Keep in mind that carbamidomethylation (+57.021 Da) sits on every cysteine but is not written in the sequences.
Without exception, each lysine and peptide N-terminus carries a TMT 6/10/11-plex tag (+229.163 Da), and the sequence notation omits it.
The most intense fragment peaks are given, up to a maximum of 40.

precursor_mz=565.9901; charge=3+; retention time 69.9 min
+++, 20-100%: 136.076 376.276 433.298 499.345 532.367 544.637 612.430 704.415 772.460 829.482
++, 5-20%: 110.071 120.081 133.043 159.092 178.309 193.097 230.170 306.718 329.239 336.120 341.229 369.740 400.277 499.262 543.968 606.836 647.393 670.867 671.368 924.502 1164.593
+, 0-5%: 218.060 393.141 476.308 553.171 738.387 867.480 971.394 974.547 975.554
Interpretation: VAVICGYGDVGK
Probability: 99%
Lower-ranked matches: -
Bond coverage: 11 of 11
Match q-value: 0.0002
Interpreted peaks: 433.298 = y2, 499.345 = b3, 829.482 = b6, 136.076 = immonium Y, 612.430 = b4, 704.415 = y5, 532.367 = y3, 772.460 = b5, 376.276 = y1, 400.277 = b2, 647.393 = y4, 230.170 = intact tag, 1164.593 = b9, 133.043 = immonium C(cam), 329.239 = b1, 924.502 = y7, 336.120 = internal YGD, 218.060 = internal CG, 867.480 = y6, 393.141 = internal GYGD

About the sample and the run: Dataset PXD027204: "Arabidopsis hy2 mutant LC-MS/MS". Sample origin: Arabidopsis thaliana. Conditions of this sample: strain: Col-4; material: seedlings; genotype: wild type; medium: half-strength Murashige and Skoog, 1% sucrose, agar; fraction: 5. Proteolytic enzyme: trypsin. Spectra were recorded on Orbitrap Fusion Lumos using HCD fragmentation.